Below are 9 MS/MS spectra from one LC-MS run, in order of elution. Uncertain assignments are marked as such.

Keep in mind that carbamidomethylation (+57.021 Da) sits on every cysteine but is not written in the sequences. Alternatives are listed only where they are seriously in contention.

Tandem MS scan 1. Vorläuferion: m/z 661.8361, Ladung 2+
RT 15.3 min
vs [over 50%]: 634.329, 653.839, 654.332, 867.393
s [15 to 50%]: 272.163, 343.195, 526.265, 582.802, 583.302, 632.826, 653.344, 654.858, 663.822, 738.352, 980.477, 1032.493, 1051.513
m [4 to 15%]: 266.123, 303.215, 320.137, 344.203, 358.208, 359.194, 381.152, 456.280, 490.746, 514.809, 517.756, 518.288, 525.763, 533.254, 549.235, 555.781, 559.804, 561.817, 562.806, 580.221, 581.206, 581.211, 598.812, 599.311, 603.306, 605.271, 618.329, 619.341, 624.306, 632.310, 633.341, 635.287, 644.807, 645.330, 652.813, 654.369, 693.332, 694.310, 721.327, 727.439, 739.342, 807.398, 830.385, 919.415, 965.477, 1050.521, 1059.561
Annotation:
358.208	y3 +PNK
738.352	y6 +DQH
867.393	y7 +Q[+0.9840]
980.477	y8 +L
490.746	y8++
1051.513	y9 +A
526.265	y9++
582.802	y10++ +I
272.163	b3 +SAI
343.195	b4 +A
456.280	b5 +L
965.477	b9
721.327	y6-NH3
381.152	int. DQH
583.302	y10++ M+1
ID: SAIALQ[+0.9840]DQHPNK (40%); SAIALQDQ[+0.9840]HPNK (40%); SAIALQDQHPN[+0.9840]K (15%)
The peaks do not settle the modification site.
Precursor neutral mass: 1321.658 Da

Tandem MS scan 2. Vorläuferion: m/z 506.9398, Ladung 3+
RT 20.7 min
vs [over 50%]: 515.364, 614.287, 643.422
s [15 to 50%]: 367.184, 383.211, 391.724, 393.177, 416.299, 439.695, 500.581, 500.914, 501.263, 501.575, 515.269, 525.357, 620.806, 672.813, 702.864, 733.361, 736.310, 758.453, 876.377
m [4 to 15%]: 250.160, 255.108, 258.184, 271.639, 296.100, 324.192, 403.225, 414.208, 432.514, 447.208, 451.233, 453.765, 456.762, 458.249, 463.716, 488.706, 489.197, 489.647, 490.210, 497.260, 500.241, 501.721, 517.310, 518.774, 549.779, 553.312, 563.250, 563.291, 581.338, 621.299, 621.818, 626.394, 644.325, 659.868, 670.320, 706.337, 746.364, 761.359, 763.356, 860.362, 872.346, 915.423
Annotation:
416.299	y3 +IKR
515.364	y4 +V
258.184	y4++
643.422	y5 +Q
758.453	y6 +D
500.241	b4
614.287	b5 +N
761.359	b6 +F
876.377	b7 +D
626.394	y5-NH3
733.361	a6
501.263	precursor-NH3+++
ID: LRDN[+0.9840]NFDQVIKR (80%); LRDNN[+0.9840]FDQVIKR (10%)
The peaks do not settle the modification site.
From protein: Endolytic murein transglycosylase (mltG, A0A444W3U5)
Position in protein: 251-262
Precursor neutral mass: 1517.798 Da

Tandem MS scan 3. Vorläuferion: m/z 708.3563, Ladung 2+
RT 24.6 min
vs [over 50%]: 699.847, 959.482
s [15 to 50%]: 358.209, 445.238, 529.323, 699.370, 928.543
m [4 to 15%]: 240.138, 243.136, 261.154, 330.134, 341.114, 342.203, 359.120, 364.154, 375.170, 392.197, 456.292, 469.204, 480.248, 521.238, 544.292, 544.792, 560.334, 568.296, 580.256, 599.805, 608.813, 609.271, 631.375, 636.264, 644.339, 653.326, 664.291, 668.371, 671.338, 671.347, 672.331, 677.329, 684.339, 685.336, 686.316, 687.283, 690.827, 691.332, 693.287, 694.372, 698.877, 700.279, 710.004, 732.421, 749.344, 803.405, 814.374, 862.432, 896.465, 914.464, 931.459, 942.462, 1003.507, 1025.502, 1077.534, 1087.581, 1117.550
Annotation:
261.154	y3 +GGK
358.209	y4 +P
445.238	y5 +S
803.405	y8 +NMI
931.459	y9 +Q
671.347	y7-H2O
672.331	y7-NH3
ID: NALNAQNMISPGGK at M+1 (70%); something unlisted (30%)
Precursor neutral mass: 1414.698 Da (M+1 peak)

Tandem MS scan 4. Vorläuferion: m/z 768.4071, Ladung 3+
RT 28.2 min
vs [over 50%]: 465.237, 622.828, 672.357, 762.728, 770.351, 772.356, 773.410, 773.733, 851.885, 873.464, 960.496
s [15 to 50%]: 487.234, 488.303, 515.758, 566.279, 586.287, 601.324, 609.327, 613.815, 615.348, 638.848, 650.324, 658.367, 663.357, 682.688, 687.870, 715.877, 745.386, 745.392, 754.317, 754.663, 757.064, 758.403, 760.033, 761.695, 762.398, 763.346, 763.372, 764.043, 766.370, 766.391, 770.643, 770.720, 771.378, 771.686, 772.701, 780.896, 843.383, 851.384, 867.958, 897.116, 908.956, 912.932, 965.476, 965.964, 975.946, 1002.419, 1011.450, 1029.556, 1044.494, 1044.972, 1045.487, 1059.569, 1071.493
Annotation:
488.303	y4
873.464	y9
960.496	y10 +S
1059.569	y11 +V
687.870	y14++ +TTI
745.392	y15++ +N[+0.9840]
465.237	b8++
515.758	b9++ +T
566.279	b10++ +T
622.828	b11++ +I
672.357	b12++ +V
715.877	b13++ +S
965.964	b19++
613.815	b11-H2O++
663.357	b12-H2O++
762.398	precursor-H2O+++
762.728	precursor-NH3+++
ID: RVSIDKDN[+0.9840]TTIVSGAGEADIIK (80%); something unlisted (20%)
Precursor neutral mass: 2302.199 Da

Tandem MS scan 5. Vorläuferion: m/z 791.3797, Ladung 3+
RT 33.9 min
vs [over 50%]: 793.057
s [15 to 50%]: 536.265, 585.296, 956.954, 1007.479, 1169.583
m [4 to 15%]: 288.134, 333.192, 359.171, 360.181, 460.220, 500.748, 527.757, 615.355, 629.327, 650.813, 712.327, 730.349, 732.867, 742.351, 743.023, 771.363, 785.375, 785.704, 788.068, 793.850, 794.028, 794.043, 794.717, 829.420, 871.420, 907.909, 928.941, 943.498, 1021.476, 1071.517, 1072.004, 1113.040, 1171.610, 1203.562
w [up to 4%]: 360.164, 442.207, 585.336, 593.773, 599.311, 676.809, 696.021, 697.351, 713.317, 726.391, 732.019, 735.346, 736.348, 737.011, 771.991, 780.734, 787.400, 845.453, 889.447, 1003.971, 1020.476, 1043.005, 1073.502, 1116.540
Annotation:
615.355	y6
943.498	y9 +AEQ
1169.583	y11 +PE
585.296	y11++
650.813	y12++ +M
599.311	b5
730.349	b6 +M
829.420	b7 +V
500.748	b9++ +GN
1071.517	b10 +A
536.265	b10++
726.391	y7-NH3
713.317	b6-NH3
527.757	b10-NH3++
785.375	precursor-NH3+++
288.134	int. MVG
785.704	precursor-NH3+++ M+1
ID: RIDDVMVGNAMPEAEQGLNVGR at M+1 (50%); something unlisted (50%)
Precursor neutral mass: 2371.117 Da (M+1 peak)

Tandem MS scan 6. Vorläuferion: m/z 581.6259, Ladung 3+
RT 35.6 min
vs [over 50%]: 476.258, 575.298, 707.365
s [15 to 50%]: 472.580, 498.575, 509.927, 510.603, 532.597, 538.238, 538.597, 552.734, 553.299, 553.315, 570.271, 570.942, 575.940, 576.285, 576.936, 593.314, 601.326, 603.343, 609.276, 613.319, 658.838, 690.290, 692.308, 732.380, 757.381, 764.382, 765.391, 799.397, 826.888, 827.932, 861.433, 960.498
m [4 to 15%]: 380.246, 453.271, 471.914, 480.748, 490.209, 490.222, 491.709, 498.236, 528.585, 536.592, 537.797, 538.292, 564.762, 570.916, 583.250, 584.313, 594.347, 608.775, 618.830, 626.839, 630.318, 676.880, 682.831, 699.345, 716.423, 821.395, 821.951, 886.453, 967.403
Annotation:
476.258	y4
613.319	y5 +H
861.433	y7 +TF
960.498	y8 +V
480.748	y8++
601.326	y10++ +QL
658.838	y11++ +N[+0.9840]
707.365	y12++ +P
471.914	y12+++
764.382	y13++ +N
509.927	y13+++
821.395	y14++ +N
682.831	b12++
575.940	precursor-NH3+++
553.299	int. PN[+0.9840]QLV
ID: TNNPN[+0.9840]QLVTFHPFGR (95%)
Molecular formula: C78H115N23O23
Precursor error: +1.3 ppm
Precursor neutral mass: 1741.856 Da
Residues whose order the peaks leave open: Q6-L7, T9-F10, F13-R15

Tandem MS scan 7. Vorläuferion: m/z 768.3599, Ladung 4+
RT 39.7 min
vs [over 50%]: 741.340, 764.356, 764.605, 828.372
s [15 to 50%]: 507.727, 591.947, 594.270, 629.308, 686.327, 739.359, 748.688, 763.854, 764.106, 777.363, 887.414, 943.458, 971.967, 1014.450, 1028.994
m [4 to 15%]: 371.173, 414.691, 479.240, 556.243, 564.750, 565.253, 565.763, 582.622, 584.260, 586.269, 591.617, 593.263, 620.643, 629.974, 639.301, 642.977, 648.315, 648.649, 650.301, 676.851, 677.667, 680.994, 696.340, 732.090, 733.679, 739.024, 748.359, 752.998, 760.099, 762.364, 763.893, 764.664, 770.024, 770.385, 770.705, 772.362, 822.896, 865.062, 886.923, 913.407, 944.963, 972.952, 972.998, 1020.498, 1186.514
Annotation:
479.240	y5
594.270	y6 +D
741.340	y7 +F
371.173	y7++
828.372	y8 +S
414.691	y8++
1014.450	y9 +W
507.727	y9++
564.750	y10++ +N
593.263	y11++ +G
886.923	b15++
591.617	b15+++
943.458	b16++ +L
629.308	b16+++
971.967	b17++ +G
648.315	b17+++
1028.994	b18++ +N
686.327	b18+++
748.359	b19+++ +W
777.363	b20+++ +S
556.243	y10-NH3++
584.260	y11-H2O++
1020.498	b18-NH3++
763.854	precursor-H2O++++
764.106	precursor-NH3++++
591.947	b15+++ M+1
648.649	b17+++ M+1
748.688	b19+++ M+1
764.356	precursor-NH3++++ M+1
764.605	precursor-NH3++++ M+2
ID: TKVEEHEN[+0.9840]FKGTLEELGNWSFDGSSTK (70%); something unlisted (30%)
Precursor neutral mass: 3069.410 Da

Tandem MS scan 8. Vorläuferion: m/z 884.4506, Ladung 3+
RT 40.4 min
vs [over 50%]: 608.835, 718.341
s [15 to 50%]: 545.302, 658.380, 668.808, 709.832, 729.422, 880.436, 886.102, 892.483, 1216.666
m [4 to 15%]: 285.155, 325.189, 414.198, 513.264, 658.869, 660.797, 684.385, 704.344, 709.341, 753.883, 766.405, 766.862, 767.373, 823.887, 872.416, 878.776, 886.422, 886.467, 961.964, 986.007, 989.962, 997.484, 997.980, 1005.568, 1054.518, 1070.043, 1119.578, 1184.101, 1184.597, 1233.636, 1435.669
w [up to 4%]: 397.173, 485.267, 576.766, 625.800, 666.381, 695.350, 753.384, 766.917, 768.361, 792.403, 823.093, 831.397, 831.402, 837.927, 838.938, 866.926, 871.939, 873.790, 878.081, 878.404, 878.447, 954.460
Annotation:
545.302	y5
658.380	y6 +I
729.422	y7 +A
892.483	y8 +Y
1005.568	y9 +I
1216.666	y11 +PN
608.835	y11++
766.405	y14++ +TN[+0.9840]V
1070.043	y19++
1119.578	y20++ +V
1184.101	y21++ +E
1233.636	y22++ +V
285.155	b3 +GQV
414.198	b4 +E
513.264	b5 +V
668.808	b12++
1435.669	b13 +V
718.341	b13++
766.862	b14++ +P
823.887	b15++ +N
880.436	b16++ +I
961.964	b17++ +Y
997.484	b18++ +A
397.173	b4-NH3
709.341	b13-H2O++
709.832	b13-NH3++
485.267	a5
878.447	precursor-H2O+++
878.776	precursor-NH3+++
1184.597	y21++ M+1
ID: GQVEVNDHLQTN[+0.9840]VPNIYAIGDVVR (60%); GQVEVN[+0.9840]DHLQTNVPNIYAIGDVVR (30%); GQVEVNDHLQ[+0.9840]TNVPNIYAIGDVVR (10%)
The peaks do not settle the modification site.
Precursor neutral mass: 2650.330 Da

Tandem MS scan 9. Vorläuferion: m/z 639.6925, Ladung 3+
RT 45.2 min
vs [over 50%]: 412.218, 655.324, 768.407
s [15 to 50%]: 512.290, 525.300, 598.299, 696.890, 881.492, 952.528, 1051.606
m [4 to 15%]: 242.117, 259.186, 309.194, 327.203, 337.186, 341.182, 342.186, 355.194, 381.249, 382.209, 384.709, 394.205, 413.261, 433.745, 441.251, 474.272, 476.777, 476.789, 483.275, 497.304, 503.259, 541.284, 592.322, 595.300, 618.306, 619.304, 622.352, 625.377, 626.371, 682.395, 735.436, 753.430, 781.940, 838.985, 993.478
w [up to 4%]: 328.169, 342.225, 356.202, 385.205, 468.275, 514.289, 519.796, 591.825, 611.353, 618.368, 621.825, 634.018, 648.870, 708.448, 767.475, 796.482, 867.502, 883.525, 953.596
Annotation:
541.284	y4
598.299	y5 +G
655.324	y6 +G
328.169	y6++
768.407	y7 +I
384.709	y7++
881.492	y8 +I
441.251	y8++
952.528	y9 +A
476.777	y9++
1051.606	y10 +V
591.825	y11++ +M
696.890	y13++ +PL
753.430	y14++ +L
781.940	y15++ +G
242.117	b3 +[+26.0157]-AGS
355.194	b4 +L
412.218	b5 +G
525.300	b6 +L
622.352	b7 +P
735.436	b8 +L
337.186	b4-H2O
394.205	b5-H2O
327.203	a4
497.304	a6
634.018	precursor-NH3+++
342.186	int. PLM
381.249	int. LGLP
512.290	int. PLMVA
ID: [+26.0157]-AGSLGLPLMVAIIGGQTHR (90%)
Precursor error: -5.7 ppm
Precursor neutral mass: 1916.056 Da
Residues whose order the peaks leave open: A1-S3, Q16-R19

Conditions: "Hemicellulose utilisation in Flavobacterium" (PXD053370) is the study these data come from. Source organism: Flavobacterium sp. F52. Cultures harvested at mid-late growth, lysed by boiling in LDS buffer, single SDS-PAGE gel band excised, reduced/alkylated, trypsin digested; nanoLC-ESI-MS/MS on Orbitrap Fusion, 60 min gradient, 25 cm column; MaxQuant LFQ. Conditions of this sample: material: whole cells; medium: minimal A medium with glucose. Proteins were digested with trypsin. The measurements were made on Orbitrap Fusion.